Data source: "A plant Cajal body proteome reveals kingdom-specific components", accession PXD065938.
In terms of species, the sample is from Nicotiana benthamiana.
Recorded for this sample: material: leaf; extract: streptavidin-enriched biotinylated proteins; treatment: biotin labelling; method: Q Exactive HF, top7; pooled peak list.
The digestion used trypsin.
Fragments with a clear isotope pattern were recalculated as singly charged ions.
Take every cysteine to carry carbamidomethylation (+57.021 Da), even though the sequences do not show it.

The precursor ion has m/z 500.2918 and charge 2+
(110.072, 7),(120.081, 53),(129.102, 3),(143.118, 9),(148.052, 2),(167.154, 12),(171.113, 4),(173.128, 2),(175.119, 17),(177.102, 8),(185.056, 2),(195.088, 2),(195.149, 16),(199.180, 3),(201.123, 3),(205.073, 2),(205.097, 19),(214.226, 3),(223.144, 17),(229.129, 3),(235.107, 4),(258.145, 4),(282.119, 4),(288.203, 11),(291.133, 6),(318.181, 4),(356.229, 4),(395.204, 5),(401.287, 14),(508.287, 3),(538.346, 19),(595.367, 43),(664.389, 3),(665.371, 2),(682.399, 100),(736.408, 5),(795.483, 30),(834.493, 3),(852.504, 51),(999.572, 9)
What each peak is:
* 175.119 = y1
* 288.203 = y2
* 401.287 = y3
* 538.346 = y4
* 595.367 = y5
* 682.399 = y6
* 795.483 = y7
* 852.504 = y8
* 205.097 = b2
* 318.181 = b3
* 664.389 = y6-18
* 665.371 = y6-17
* 834.493 = y8-18
* 177.102 = a2
* 999.572 = prec
* 143.118 = int GL-28
* 171.113 = int GL
* 173.128 = int LS-28
* 195.088 = int GH
* 201.123 = int LS
* 258.145 = int GLS
* 282.119 = int SGH
* 395.204 = int LSGH
* 110.072 = imm H
* 120.081 = imm F
Shortlist: {"FGLSGHILR": "almost certain"}
PTMs: none
Molecular formula: C46H74N14O11
Theoretical neutral mass: 998.5661 Da
Error: +2.9 ppm
Cleavages seen: 8 of 8
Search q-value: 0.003
Observed mass: 998.569 Da
Order not fixed by the main ion series: none